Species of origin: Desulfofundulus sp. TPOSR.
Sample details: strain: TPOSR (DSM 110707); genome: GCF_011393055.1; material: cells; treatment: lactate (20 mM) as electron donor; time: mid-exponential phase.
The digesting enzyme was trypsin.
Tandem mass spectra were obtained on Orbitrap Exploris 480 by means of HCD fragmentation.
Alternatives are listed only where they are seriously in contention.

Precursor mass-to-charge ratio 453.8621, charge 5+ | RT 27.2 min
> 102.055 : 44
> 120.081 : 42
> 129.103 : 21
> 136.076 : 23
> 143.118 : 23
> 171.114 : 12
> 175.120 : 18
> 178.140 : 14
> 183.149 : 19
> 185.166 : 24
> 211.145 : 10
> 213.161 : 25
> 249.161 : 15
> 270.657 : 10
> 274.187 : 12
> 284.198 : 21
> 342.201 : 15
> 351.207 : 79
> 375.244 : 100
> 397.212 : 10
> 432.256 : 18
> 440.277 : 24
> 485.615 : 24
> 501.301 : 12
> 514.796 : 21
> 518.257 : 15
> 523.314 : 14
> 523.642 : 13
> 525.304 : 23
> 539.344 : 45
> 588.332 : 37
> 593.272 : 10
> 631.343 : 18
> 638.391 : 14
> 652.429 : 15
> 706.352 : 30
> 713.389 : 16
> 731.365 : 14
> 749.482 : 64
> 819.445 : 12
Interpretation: LVAVGEEISREYGIPIVHKR
P(correct): 90%
Mods: none; Theoretical neutral mass: 2264.2641 Da; Explained intensity: 52%; Protein match: UPF0210 protein SAMN02745219_00114 (SAMN02745219_00114, A0A1M6AEU4); Protein positions: 56-75; Neutral mass: 2264.274 Da; Residues the ladder does not order: L1-V2, V4-E7, S9-I14, H18-K19
Peak assignments: y6(2+) at 375.24, y6 at 749.48, y4 at 539.34, Imm-E at 102.06, b2 at 213.16, y3 at 440.28, y12(3+) at 485.62, a2 at 185.17, internal-VA-CO at 143.12, Imm-Y at 136.08, b3 at 284.20, internal-IP-CO at 183.15, y1 at 175.12, y5 at 652.43, y13(3+) at 523.31, internal-VA at 171.11, internal-IP at 211.15